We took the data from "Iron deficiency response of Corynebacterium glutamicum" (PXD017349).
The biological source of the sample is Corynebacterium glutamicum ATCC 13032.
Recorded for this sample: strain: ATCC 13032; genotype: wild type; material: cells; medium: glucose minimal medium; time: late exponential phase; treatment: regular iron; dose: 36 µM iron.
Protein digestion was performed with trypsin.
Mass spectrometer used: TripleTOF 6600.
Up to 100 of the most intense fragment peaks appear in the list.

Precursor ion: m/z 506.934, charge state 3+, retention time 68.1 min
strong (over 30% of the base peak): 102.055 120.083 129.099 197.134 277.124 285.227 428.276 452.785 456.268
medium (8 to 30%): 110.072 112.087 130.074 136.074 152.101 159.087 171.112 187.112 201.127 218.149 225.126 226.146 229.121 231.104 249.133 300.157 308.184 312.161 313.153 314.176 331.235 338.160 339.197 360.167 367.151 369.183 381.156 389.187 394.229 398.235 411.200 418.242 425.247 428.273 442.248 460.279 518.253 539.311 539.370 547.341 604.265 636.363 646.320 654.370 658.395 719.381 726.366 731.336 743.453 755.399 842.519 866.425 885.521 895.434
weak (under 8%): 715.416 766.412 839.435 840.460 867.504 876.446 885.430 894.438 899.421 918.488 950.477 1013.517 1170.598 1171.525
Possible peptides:
1. RLWPTEEFELAK, probability 0.90
Modified residues: none
Molecular formula: C71H107N17O20
Monoisotopic mass: 1517.7878 Da
Share of listed intensity explained: 29%
Neutral mass: 1517.780 Da
Residues the ladder does not order: R1-W3, P4-T5, E6-F8, A11-K12
Marked peaks:
102.055 → imm(E)
112.087 → imm(R-NH3)
120.083 → imm(F)
201.127 → y2-NH3
218.149 → y2
331.235 → y3
428.276 → a3
456.268 → b3
460.279 → y4
636.363 → b5-H2O
654.370 → b5
894.438 → b7-H2O
895.434 → b7-NH3
1171.525 → b9-NH3